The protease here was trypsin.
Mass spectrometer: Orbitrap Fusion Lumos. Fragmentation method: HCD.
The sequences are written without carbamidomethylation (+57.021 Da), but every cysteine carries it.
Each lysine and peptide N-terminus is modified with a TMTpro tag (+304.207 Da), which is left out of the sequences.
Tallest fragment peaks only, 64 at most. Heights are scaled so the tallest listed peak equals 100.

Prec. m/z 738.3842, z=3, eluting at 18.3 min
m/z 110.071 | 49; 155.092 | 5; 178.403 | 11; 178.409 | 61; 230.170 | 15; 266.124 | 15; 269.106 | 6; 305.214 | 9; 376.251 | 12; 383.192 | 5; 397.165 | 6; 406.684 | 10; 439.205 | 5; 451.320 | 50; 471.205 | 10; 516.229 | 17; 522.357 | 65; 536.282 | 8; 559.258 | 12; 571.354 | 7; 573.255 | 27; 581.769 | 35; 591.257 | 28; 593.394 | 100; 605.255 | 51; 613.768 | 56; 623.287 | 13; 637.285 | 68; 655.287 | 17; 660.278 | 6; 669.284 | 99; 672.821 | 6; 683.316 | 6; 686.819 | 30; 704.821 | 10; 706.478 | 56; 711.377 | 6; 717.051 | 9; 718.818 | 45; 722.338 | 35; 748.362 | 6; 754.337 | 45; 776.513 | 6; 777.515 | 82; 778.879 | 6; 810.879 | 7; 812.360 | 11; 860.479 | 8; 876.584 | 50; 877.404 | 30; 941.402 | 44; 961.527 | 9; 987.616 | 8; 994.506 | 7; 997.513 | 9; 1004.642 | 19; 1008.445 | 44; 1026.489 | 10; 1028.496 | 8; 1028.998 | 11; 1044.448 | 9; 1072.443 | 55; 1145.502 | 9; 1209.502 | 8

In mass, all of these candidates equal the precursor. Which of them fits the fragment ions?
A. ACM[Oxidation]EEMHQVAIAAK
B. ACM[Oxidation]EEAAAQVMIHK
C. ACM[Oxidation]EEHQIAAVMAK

The answer is A. Matched b and y fragment ions: 20 for A, 6 for B and 7 for C.

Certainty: 99%
Interpreted peaks: y(1) = 451.32, y(2) = 522.36, y(3) = 593.39, y(4) = 706.48, y(5) = 777.52, y(6) = 876.58, y(7) = 1004.64, y(8)++ = 571.35, b(1) = 376.25, b(2) = 536.28, b(3) = 683.32, b(4) = 812.36, b(5) = 941.40, b(6) = 1072.44, b(7) = 1209.50, b(7)++ = 605.26, b(8)++ = 669.28, b(9)++ = 718.82, b(10)++ = 754.34, b(11)++ = 810.88, y(7)-NH3 = 987.62, b(4)-CH4SO = 748.36, b(5)-CH4SO = 877.40, b(6)-CH4SO = 1008.45, b(7)-CH4SO = 1145.50, b(8)-H2O++ = 660.28, a(6) = 1044.45, prec-CH4SO+++ = 717.05, HQ internal = 266.12, MH internal = 269.11, MHQ internal = 397.17, H immonium = 110.07, tag ion = 305.21